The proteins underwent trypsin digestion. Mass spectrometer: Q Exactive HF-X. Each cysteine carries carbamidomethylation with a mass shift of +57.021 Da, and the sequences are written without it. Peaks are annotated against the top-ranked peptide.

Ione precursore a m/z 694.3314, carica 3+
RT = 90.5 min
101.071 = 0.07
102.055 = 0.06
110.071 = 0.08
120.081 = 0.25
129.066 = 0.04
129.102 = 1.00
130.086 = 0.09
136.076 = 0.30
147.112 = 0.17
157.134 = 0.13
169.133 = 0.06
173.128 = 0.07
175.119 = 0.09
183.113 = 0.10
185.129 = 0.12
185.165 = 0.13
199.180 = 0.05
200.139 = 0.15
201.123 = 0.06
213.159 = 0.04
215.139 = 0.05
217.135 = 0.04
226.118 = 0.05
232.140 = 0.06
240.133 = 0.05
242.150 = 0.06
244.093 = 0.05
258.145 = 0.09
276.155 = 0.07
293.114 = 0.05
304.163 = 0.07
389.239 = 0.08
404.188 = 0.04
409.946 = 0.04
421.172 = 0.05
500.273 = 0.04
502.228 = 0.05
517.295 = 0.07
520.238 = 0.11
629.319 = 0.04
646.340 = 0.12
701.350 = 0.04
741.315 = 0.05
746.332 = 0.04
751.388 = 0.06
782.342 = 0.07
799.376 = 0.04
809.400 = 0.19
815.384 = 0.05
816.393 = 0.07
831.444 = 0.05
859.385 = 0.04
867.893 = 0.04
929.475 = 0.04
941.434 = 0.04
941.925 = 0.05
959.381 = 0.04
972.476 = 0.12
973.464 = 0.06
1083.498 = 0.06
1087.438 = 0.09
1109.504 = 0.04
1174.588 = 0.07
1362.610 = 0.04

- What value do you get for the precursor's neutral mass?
  By the relation M = (m/z − 1.00728) × 3, M is 2079.972 Da.

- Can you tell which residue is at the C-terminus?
  That is lysine (K).

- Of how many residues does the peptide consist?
  It contains 16 residues.

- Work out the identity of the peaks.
  y_1 +K = 147.11; y_2 +E = 276.16; y_3 +L = 389.24; y_4 +Q = 517.30; y_5 +E = 646.34; y_6 +Y = 809.40; y_7 +Y = 972.48; y_10 +FDQ = 1362.61; y_11++ +E = 746.33; y_13++ +DK = 867.89; y_14++ +F = 941.43; b_2 +AK = 200.14; y_1-H2O = 129.10; y_1-NH3 = 130.09; y_2-H2O = 258.15; y_4-NH3 = 500.27; y_5-NH3 = 629.32; y_8-NH3 = 1083.50; y_13-NH3++ = 859.39; b_2-NH3 = 183.11; b_6-H2O = 701.35; internal YEQ = 421.17; internal FDKE = 520.24; immonium Q = 101.07; immonium E = 102.06; immonium F = 120.08; immonium Y = 136.08

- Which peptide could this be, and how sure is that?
  AKFDKEFDQYYEQLEK, very strong

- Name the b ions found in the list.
  b2.

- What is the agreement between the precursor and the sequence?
  The calculated m/z comes out at 694.3336, for an error of -3.2 ppm.